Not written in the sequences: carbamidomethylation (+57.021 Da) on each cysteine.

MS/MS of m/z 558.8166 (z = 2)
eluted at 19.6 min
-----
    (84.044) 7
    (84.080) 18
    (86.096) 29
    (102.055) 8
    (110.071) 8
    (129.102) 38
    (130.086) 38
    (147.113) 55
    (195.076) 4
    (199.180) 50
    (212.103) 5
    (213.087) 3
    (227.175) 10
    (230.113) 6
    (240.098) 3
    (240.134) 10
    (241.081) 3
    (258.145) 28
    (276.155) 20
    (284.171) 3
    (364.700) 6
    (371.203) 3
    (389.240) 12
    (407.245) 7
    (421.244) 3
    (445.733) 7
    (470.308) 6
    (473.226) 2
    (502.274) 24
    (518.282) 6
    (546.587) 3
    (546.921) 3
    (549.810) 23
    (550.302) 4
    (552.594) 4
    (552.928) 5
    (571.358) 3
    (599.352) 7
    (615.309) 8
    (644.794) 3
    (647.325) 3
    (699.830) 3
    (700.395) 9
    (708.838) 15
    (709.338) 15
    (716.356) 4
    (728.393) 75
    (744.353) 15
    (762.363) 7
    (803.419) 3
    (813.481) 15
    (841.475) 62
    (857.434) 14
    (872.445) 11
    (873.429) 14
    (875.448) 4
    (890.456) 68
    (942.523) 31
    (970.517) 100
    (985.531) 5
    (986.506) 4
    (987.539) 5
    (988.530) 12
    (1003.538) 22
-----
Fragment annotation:
- y1 +K, 147.113
- y2 +E, 276.155
- y3 +L, 389.240
- y4 +E, 518.282
- y5 +E, 647.325
- y6 +R, 803.419
- y7 +S, 890.456
- y7^2+, 445.733
- y8 +I, 1003.538
- y8^2+, 502.274
- b2 +II, 227.175
- b4 +SR, 470.308
- b5 +E, 599.352
- b6 +E, 728.393
- b6^2+, 364.700
- b7 +L, 841.475
- b7^2+, 421.244
- b8 +E, 970.517
- y1-H2O, 129.102
- y1-NH3, 130.086
- y2-H2O, 258.145
- y7-H2O, 872.445
- y7-NH3, 873.429
- y8-H2O, 985.531
- y8-NH3, 986.506
- a2, 199.180
- a5, 571.358
- a6, 700.395
- a7, 813.481
- a8, 942.523
- precursor-H2O^2+, 549.810
- precursor-NH3^2+, 550.302
- imm E-H2O, 84.044
- imm K-NH3, 84.080
- imm L/I, 86.096
- imm E, 102.055
Hits:
- IISREELEK, probability 0.99
Modifications: none | Chemical formula: C48H85N13O17 | Theoretical neutral mass: 1115.6186 Da | Backbone bonds with an ion: 8 of 8 | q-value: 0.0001 | Organism: Pisum sativum | Observed mass: 1115.619 Da

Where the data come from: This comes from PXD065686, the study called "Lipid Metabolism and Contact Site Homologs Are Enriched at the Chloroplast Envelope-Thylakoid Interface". The sample was obtained from Lathyrus oleraceus. Conditions of this sample: material: chloroplast membrane fraction; extract: sucrose gradient membrane fraction, in-gel tryptic digest. enzyme=trypsin. MS used: Orbitrap Eclipse.